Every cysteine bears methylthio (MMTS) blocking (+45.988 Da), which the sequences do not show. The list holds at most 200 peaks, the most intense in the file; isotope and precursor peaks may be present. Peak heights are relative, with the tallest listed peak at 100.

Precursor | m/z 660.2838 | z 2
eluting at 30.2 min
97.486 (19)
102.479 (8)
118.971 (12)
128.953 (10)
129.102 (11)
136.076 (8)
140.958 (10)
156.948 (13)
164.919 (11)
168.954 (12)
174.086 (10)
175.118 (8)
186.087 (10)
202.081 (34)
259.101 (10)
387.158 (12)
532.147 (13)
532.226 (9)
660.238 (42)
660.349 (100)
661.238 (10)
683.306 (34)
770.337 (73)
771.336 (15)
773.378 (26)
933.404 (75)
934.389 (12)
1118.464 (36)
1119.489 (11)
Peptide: NSGQYSGNSYSR
Confidence: 0.99
Mods: none
Formula: C53H78N18O22
Calculated monoisotopic mass: 1318.5538 Da
Precursor error: -0.6 ppm
Cleavages seen: 6 of 11
From protein: 5'-3' exoribonuclease 2 (RAT1, Q02792)
Position in protein: 980-991
Organism: Saccharomyces cerevisiae
Peak labels: imm(Y) at 136.076 | a2 at 174.086 | y1 at 175.118 | internal GQ at 186.087 | b2 at 202.081 | b3 at 259.101 | b4 at 387.158 | y6 at 683.306 | y7 at 770.337 | y7 M+1 at 771.336 | y8 at 933.404 | y10 at 1118.464

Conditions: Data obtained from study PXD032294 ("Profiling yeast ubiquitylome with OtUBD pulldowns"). organism=Saccharomyces cerevisiae. The sample: material: whole cell lysate, affinity pulldown eluate; medium: YPD; time: mid-exponential phase. The sample was digested using trypsin. Spectrometer: Q Exactive.